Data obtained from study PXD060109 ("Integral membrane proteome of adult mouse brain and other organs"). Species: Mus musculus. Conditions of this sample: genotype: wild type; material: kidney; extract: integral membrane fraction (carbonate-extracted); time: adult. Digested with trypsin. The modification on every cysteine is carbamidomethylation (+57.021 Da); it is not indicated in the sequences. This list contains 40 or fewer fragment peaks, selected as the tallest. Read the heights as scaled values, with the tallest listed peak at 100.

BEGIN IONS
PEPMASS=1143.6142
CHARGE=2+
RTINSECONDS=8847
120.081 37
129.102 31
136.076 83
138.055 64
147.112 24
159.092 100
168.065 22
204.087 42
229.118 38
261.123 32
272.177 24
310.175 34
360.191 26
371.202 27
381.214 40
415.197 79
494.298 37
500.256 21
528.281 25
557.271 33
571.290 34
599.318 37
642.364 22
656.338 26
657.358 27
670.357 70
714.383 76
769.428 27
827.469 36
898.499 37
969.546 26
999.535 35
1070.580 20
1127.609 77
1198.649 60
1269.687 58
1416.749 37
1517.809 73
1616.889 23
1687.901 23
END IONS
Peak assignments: immonium F (120.081); y1-H2O (129.102); immonium Y (136.076); y1 (147.112); immonium W (159.092); b2 (229.118); y2 (310.175); y3 (381.214); b3 (415.197); y4 (494.298); b4 (528.281); b5 (599.318); a6 (642.364); y5 (657.358); b6 (670.357); y6 (714.383); b7 (769.428); y7 (827.469); y8 (898.499); y9 (969.546); b9-H2O (999.535); y10 (1070.580); y11 (1127.609); y12 (1198.649); y13 (1269.687); y14 (1416.749); y15 (1517.809); y16 (1616.889); y17 (1687.901)
Candidate peptides:
1. VEWIAAVTFAAGTAALGYLAYK | 99%
Chemical formula: C110H164N24O29; Precursor error: +1.9 ppm; Share of listed intensity explained: 79%; Cleavages seen: 20 of 21; Species: Mus musculus; Precursor neutral mass: 2285.214 Da; Order taken from the database: V1-E2